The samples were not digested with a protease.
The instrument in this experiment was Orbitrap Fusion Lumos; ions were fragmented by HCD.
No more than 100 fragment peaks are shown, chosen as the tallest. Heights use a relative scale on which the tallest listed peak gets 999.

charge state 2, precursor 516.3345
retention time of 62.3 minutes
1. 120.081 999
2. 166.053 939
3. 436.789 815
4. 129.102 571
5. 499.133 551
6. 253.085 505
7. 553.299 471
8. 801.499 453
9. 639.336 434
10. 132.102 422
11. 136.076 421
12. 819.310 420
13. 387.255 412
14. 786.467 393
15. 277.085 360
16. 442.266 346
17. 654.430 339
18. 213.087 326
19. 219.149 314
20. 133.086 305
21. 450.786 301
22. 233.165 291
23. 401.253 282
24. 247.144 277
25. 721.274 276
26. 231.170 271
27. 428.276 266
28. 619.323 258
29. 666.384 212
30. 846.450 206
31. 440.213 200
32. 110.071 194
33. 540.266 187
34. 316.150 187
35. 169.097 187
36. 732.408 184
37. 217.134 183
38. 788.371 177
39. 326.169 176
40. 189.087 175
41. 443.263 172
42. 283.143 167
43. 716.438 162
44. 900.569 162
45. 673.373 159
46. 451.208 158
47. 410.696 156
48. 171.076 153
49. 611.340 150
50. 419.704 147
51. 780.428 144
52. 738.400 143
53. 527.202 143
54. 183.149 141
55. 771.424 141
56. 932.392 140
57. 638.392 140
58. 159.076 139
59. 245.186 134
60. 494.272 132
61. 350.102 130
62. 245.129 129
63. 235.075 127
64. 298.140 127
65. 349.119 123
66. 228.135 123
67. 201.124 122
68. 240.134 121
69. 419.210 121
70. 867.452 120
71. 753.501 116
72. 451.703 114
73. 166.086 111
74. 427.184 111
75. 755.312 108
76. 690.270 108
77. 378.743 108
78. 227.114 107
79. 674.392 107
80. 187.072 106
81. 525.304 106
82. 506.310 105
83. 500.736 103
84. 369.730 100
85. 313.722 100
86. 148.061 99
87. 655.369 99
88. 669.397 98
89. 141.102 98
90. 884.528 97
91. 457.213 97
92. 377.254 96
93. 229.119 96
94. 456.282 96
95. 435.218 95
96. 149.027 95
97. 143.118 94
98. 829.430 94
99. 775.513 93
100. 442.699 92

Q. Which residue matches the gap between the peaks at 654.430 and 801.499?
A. Between the peaks lies a gap of 147.069, matching phenylalanine (F), for which the residue mass is 147.068.

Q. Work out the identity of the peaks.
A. 132.102 y1+; 231.170 y2+; 775.513 y7+; 654.430 b6+; 801.499 b7+; 401.253 b7++; 900.569 b8+; 450.786 b8++; 240.134 b2-NH3+; 120.081 imm. F

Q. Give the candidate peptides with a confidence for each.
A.
* KQGKIVFVL, probability 85%

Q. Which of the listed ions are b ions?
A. b6, b7 and b8.